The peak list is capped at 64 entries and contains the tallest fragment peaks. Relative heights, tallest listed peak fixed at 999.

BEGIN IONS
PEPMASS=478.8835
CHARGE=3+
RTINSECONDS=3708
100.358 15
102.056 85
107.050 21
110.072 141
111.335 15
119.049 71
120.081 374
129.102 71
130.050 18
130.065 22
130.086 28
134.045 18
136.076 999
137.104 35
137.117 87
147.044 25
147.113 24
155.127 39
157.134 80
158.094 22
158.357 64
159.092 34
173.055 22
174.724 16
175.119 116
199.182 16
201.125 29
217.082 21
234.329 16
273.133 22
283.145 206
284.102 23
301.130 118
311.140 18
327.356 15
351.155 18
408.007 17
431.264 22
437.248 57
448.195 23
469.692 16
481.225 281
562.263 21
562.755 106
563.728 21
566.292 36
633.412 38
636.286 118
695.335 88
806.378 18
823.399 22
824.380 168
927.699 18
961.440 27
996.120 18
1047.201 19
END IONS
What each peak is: 102.056 -> imm E | 110.072 -> imm H | 120.081 -> imm F | 136.076 -> imm Y | 158.094 -> y1-NH3 | 175.119 -> y1 | 273.133 -> int. YH-CO | 283.145 -> a2 | 301.130 -> int. YH | 311.140 -> b2 | 437.248 -> y3 | 448.195 -> int. FYH | 481.225 -> y7++ | 562.755 -> y8++ | 566.292 -> y4 | 636.286 -> y9++ | 695.335 -> y5 | 806.378 -> y6-H2O | 824.380 -> y6 | 961.440 -> y7
Best match: YFYHQ(deam)EEYVR
Probability: 99%
Monoisotopic mass: 1433.6252 Da | Precursor error: +2.4 ppm | Matched intensity: 74% | Bond coverage: 8 of 9 | Neutral mass: 1433.629 Da | Residues the ladder does not order: Y8-V9

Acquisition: Biological source: Homo sapiens. Precursors were fragmented using HCD.